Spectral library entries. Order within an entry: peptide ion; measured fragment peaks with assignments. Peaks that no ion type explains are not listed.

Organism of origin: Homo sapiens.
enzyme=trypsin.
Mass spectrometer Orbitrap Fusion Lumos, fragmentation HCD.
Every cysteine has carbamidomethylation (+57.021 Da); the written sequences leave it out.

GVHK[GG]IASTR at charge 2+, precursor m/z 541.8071
129.102	14	a2
276.143	16	b3-H2O
325.187	83	b5 2+
363.198	16	y3
463.763	100	y7 2+
547.322	40	y5
789.457	51	y6
Confidence in the match: 99%

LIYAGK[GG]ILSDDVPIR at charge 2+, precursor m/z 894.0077
175.119	9	y1
199.180	42	a2
227.175	48	b2
300.166	6	internal-GK[GG]
371.205	16	internal-AGK[GG]
385.256	67	y3
390.240	27	b3
413.252	9	internal-GK[GG]I
484.324	49	y4
485.294	6	b8-NH3 2+
526.337	12	internal-GK[GG]IL
534.268	23	internal-YAGK[GG]
599.352	23	y5
663.878	12	y11 2+
699.390	9	y12 2+
714.382	18	y6
760.435	27	b6
780.928	19	y13 2+
781.427	27	y13 2+ iso1
801.411	80	y7
873.524	15	b7
914.493	100	y8
986.601	13	b8
1027.577	95	y9
1269.712	17	y10
1270.722	20	y10 iso1
1326.737	86	y11
1397.776	48	y12
1560.837	43	y13
Confidence in the match: 99%